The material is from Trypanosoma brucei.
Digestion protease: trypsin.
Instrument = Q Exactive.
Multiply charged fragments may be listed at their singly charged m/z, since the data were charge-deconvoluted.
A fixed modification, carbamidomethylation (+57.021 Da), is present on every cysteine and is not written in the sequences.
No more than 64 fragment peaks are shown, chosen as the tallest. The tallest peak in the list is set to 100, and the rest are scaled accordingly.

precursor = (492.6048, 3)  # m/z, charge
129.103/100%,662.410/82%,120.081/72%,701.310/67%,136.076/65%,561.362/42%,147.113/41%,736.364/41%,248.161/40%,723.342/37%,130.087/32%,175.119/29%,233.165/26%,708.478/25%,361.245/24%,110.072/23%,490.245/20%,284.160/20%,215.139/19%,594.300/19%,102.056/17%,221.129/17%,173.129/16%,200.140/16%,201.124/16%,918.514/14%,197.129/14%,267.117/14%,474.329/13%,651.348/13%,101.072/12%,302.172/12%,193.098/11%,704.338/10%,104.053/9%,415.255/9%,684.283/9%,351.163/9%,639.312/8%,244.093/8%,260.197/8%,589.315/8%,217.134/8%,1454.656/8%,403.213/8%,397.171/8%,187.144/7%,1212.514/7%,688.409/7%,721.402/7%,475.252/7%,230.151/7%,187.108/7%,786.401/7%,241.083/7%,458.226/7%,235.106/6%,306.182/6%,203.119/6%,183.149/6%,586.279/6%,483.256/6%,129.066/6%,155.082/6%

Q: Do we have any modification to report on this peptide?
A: No, none to report.

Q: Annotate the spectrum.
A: 147.113 (y1 +K); 248.161 (y2 +T); 361.245 (y3 +I); 474.329 (y4 +L); 561.362 (y5 +S); 662.410 (y6 +T); 200.140 (b2 +AK); 458.226 (b4 +EE); 586.279 (b5 +Q); 701.310 (b6 +D); 351.163 (b6++); 129.103 (y1-H2O); 130.087 (y1-NH3); 230.151 (y2-H2O); 684.283 (b6-NH3); 284.160 (internal LTS-H2O); 302.172 (internal LTS); 415.255 (internal LTSL); 101.072 (immonium Q); 102.056 (immonium E)

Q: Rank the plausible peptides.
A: AKEEQDLTSLITK - 99%

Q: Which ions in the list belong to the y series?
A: y1, y2, y3, y4, y5 and y6.

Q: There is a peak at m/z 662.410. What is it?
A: The annotation at m/z 662.410 is y6, which stands for the last 6 residues (TSLITK), charge 1+.

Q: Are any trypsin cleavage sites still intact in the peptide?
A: The count is 1, after K2.

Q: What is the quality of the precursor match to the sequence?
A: A theoretical m/z of 492.6032 puts the error at +3.2 ppm.